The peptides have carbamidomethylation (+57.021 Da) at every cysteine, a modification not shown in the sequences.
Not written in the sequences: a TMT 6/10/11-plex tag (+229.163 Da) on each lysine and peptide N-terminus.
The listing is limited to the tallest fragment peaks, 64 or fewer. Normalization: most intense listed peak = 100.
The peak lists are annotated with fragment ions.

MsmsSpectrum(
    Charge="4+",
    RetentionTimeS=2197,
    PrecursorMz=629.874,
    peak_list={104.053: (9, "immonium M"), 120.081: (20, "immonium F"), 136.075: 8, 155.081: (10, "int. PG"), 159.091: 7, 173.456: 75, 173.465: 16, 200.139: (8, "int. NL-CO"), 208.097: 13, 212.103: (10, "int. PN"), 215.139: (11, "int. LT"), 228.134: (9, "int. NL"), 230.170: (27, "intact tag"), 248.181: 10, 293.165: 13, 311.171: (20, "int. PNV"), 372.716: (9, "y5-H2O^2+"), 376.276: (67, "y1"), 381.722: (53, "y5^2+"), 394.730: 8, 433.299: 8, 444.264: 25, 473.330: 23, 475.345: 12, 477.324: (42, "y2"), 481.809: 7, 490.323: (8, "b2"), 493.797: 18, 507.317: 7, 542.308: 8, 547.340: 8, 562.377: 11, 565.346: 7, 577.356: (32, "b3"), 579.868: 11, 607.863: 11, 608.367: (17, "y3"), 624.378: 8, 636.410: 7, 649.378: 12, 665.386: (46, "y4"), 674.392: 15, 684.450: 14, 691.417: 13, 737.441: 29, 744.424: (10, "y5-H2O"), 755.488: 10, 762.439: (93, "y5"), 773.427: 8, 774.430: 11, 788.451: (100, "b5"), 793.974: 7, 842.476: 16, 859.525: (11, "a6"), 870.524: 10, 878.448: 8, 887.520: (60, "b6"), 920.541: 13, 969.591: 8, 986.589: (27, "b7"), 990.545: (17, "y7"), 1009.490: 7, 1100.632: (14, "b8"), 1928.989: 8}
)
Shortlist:
1. IFSPNVVNLTLVDLPGMTK (confidence 90%)
Monoisotopic mass: 2515.4490 Da
Organism: Homo sapiens
Neutral mass: 2515.467 Da
Order taken from the database: I1-F2, P4-N5, L9-V12, D13-L14
Probable co-eluting peptide: LILDWVPYINGK (3+, m/z 630.38): y2 433.299, y3 547.340, b4 684.450, b5 870.524, y6 920.541

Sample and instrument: Organism: Homo sapiens. Sample conditions: material: sperm from semen; clinical group: normal. Digestion was done with trypsin. Note that the data were acquired on Orbitrap Fusion with HCD fragmentation.